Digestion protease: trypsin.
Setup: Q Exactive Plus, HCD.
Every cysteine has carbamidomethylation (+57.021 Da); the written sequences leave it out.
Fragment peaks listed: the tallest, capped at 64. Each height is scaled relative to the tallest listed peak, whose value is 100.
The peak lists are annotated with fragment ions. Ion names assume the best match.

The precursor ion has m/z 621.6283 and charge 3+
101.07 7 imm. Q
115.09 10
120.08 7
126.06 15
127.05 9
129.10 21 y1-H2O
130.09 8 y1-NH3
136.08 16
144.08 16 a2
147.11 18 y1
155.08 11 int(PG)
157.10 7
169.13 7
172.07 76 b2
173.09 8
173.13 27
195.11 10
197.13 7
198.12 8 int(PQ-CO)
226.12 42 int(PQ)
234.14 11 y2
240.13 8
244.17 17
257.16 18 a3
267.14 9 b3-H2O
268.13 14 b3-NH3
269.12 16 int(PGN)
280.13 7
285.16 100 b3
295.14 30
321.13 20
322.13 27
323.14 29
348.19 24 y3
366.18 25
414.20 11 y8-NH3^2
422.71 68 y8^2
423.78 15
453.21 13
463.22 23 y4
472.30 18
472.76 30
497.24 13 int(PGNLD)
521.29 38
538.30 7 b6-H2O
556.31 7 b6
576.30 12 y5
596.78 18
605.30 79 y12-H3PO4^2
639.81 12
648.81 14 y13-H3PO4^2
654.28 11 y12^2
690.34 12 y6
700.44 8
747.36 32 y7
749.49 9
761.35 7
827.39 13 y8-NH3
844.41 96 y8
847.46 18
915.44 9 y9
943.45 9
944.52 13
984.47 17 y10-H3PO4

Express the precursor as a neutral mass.
It comes to 1861.863 Da, via (m/z − 1.00728) × 3.

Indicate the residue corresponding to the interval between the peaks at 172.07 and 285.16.
The two peaks differ by 113.09; this matches leucine or isoleucine (L/I), residue mass 113.08.

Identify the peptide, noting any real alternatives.
NGILASPQS[Phospho]APGNLDNSK, probability 99%

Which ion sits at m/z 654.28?
For m/z 654.28, the assignment is y12^2: the last 12 residues (PQSAPGNLDNSK), charge 2+.

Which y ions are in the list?
y1, y2, y3, y4, y5, y6, y7, y8, y9 and y12.

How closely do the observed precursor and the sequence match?
Taking 621.6263 as the calculated m/z, the error equals +3.2 ppm.

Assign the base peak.
m/z: 285.16 | Ion: b3 | Description: the first 3 residues (NGI), charge 1+